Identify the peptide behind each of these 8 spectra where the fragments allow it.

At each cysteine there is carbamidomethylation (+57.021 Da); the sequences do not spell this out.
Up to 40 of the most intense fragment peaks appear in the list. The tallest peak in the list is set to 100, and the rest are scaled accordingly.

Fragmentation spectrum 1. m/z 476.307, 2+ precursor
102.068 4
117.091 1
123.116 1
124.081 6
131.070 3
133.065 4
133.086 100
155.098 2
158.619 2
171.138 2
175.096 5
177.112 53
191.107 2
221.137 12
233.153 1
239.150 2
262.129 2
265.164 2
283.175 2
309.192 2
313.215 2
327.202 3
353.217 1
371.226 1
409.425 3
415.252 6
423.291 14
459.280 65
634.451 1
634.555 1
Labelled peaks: no ion series assigned
Putative peptide: no confident match
Measured neutral mass: 950.599 Da

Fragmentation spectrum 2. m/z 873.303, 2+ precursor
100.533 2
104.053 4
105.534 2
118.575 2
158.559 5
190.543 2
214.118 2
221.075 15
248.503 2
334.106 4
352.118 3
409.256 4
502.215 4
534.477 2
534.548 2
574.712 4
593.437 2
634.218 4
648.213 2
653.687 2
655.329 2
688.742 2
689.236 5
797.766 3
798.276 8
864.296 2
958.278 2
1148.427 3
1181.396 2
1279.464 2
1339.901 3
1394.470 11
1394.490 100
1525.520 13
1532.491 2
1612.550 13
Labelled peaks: 221.08: y(2); 352.12: y(3); 1532.49: y(13); 214.12: b(2); 1148.43: b(10); 574.71: b(10)^2; 1279.46: b(11); 1394.49: b(12); 1525.52: b(13); 1612.55: b(14); 334.11: y(3)-H2O; 688.74: b(12)-H2O^2; 689.24: b(12)-NH3^2; 797.77: b(14)-H2O^2; 798.28: b(14)-NH3^2; 864.30: p-H2O^2; 104.05: Imm-M
Putative peptide: VNGDDHHEEDMDMSD [90%]
Bond coverage: 6 of 14; Measured neutral mass: 1744.591 Da; Stretches of unproven order: V1-N2, G3-D10

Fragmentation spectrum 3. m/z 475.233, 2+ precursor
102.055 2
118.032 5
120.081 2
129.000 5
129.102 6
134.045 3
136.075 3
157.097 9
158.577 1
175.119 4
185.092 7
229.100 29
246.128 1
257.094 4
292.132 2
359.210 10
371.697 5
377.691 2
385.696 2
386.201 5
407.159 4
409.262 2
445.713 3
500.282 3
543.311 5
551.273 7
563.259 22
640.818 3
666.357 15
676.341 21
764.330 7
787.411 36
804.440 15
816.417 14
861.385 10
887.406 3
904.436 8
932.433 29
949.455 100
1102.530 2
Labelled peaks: no ion series assigned
Putative peptide: no confident match
Measured neutral mass: 948.451 Da

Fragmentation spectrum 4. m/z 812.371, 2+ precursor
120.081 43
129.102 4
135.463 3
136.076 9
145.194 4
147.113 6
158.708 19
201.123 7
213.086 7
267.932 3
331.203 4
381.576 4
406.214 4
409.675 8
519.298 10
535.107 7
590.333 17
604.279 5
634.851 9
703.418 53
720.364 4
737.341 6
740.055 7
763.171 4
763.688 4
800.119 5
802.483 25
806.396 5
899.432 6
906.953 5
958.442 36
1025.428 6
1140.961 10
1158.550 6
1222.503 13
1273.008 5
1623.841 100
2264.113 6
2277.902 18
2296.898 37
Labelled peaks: no ion series assigned
Putative peptide: unidentified
Measured neutral mass: 1622.727 Da

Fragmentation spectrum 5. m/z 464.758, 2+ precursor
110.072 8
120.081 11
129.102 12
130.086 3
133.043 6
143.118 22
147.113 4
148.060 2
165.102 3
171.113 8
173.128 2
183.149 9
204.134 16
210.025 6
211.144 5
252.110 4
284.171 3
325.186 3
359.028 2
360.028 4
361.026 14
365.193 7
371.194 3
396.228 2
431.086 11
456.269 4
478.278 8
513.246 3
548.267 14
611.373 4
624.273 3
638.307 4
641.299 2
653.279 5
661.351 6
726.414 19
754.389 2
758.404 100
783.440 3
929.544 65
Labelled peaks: no ion series assigned
Putative peptide: no confident match
Measured neutral mass: 927.501 Da

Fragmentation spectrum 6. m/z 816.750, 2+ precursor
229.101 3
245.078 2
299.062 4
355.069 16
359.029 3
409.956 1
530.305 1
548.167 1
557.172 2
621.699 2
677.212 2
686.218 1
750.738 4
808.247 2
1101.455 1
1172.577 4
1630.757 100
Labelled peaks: no ion series assigned
Putative peptide: unassigned
Measured neutral mass: 1631.485 Da

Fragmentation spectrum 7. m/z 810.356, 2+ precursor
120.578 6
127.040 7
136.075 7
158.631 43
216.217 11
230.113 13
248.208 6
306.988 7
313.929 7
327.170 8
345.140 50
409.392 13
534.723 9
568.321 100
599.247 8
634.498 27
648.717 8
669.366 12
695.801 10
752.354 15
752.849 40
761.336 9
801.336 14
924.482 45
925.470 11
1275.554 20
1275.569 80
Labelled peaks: 1275.57: y(10); 801.34: p-H2O^2; 136.08: Imm-Y
Putative peptide: SCPGNYPM[+15.9949]QHERK [45%]; anything else [55%]
Measured neutral mass: 1618.697 Da

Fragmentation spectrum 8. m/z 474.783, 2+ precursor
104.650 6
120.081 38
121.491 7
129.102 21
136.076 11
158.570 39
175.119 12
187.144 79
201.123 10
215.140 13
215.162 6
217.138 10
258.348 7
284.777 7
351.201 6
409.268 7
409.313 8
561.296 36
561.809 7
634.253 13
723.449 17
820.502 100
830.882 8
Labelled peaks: no ion series assigned
Putative peptide: not identified
Measured neutral mass: 947.551 Da

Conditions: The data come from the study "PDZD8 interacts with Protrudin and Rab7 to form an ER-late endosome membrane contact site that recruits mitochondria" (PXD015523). This one is from Homo sapiens. Peptides were generated by digestion with trypsin. Acquisition instrument: Q Exactive Plus. Fragment m/z values are singly charged equivalents where a charge could be assigned, and as recorded otherwise.